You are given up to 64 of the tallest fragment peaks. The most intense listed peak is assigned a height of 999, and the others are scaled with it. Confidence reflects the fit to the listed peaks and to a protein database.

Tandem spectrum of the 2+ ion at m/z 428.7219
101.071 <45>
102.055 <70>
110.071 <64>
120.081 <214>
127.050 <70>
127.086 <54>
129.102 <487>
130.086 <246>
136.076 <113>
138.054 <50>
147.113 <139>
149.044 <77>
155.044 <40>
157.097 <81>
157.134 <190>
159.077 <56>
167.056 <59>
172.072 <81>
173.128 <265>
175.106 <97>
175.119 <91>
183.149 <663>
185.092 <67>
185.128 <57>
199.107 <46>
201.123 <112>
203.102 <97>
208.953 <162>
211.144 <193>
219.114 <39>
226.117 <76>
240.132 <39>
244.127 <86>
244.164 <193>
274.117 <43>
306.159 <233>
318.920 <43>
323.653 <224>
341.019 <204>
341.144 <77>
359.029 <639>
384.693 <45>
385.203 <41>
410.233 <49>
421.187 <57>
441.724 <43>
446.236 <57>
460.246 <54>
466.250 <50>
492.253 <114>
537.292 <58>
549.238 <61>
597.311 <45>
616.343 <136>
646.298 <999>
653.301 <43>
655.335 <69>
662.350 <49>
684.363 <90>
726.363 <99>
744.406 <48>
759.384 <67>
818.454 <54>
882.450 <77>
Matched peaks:
Q immonium: 101.071
y1: 175.119
a2: 183.149
b2: 211.144
y2: 306.159
y5(2+): 323.653
int. PQD: 341.144
y3: 421.187
y5: 646.298
y6: 759.384
Suggested sequence: PLPQDMR
P(correct): 0.99
PTMs: none
Molecular formula: C36H61N11O11S
Monoisotopic mass: 855.4273 Da
Precursor error: +2.3 ppm
Intensity explained: 32%
Bonds covered: 5 of 6

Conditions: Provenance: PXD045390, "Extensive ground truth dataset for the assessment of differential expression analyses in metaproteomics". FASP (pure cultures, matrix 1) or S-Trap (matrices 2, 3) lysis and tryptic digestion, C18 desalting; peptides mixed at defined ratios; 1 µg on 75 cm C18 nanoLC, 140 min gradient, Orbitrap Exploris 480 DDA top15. Cleaved with trypsin. Tandem mass spectra were obtained on Orbitrap Exploris 480 by means of HCD fragmentation.